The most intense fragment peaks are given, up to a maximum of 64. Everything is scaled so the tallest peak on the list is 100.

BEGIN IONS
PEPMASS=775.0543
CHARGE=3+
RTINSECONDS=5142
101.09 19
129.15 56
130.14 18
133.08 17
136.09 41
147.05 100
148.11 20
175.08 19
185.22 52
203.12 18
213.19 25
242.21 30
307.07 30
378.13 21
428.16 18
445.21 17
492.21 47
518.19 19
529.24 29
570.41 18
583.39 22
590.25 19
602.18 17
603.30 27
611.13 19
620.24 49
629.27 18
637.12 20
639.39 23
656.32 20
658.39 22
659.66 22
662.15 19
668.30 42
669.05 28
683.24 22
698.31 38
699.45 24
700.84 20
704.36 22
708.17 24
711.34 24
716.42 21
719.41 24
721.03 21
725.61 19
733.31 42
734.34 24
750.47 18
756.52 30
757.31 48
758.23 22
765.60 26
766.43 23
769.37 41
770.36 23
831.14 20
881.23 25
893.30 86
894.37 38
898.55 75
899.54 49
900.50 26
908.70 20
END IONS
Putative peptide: IKVSQAAAELQQYC[Carbamidomethyl]IQNAC[Carbamidomethyl]K (prob. 99%)
PTMs: carbamidomethylation on C14 and carbamidomethylation on C19 | Formula: C98H163N29O32S2 | Theoretical neutral mass: 2322.1460 Da | Error: -2.1 ppm | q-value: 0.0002 | Source protein: Guanine nucleotide-binding protein G(I)/G(S)/G(O) subunit gamma-10 (Gng10, Q9CXP8) | Residues: 26-45 | Organism: Mus musculus | Observed mass: 2322.141 Da | Residues whose order the peaks leave open: I1-K2, V3-S4, Q5-A7, L10-Q11, Q12-Y13
Assigned peaks: 147.05 is y1, 893.30 is y7, 898.55 is b9, 129.15 is y1-H2O, 899.54 is b9+i, 620.24 is y5, 492.21 is y4, 733.31 is y6, 136.09 is immonium Y, 769.37 is b8, 894.37 is y7+i, 698.31 is b7, 307.07 is y2, 242.21 is b2, 734.34 is y6+i, 770.36 is b8+i, 378.13 is y3, 570.41 is b11(2+), 428.16 is b4, 602.18 is y5-H2O

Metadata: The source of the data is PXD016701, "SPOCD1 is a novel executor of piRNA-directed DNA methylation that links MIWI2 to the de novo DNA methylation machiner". Taxonomy: Mus musculus. Recorded for this sample: material: foetal testis; time: embryonic day 16.5; genotype: Spocd1 HA-tagged (Spocd1HA/+); treatment: benzonase; extract: anti-HA immunoprecipitation. enzyme=trypsin. Fragmentation by HCD; spectra measured on Orbitrap Fusion Lumos. Fragments were measured at unit resolution, so match them within 0.5 m/z.